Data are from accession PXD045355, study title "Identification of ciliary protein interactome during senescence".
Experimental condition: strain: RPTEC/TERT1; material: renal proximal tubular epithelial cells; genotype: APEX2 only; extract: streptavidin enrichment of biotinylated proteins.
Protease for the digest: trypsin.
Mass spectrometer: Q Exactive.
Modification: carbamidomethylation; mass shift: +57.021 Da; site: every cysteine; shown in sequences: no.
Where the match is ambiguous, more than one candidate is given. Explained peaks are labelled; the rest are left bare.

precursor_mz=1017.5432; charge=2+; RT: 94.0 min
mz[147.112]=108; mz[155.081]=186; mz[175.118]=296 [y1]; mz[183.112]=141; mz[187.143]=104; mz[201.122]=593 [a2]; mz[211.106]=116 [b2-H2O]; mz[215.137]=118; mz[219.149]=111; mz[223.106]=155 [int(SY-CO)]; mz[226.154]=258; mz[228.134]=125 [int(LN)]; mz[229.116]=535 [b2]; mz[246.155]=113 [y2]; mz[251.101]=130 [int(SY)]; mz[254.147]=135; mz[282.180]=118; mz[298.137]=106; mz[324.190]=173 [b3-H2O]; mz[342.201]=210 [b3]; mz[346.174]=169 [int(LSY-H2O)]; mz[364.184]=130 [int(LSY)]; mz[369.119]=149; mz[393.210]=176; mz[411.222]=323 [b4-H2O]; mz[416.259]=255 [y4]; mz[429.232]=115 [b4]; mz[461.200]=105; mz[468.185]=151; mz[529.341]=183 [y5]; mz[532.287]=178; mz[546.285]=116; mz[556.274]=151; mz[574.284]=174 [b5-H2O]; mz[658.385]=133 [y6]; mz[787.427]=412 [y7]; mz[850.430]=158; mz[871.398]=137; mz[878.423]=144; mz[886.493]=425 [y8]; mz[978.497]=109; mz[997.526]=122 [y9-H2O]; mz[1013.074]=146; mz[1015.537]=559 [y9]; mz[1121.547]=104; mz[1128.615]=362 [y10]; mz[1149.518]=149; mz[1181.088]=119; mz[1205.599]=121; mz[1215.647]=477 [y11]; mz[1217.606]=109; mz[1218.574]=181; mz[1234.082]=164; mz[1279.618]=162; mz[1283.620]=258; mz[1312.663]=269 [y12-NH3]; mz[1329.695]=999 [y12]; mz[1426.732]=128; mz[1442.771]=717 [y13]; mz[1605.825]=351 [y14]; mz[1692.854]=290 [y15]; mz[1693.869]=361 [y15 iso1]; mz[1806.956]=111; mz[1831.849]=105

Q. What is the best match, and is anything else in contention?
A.
#1 EVLSYLNSLEVEELGLAR - very high, 99%

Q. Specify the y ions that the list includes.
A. y1, y2, y4, y5, y6, y7, y8, y9, y10, y11, y12, y13, y14 and y15.

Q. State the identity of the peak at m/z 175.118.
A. Assignment for m/z 175.118: y1, i.e. the last residue (R), charge 1+.

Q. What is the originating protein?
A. Testis-specific Y-encoded-like protein 5 (TSPYL5, Q86VY4), residues 272 to 289.

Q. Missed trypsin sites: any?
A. No site was missed.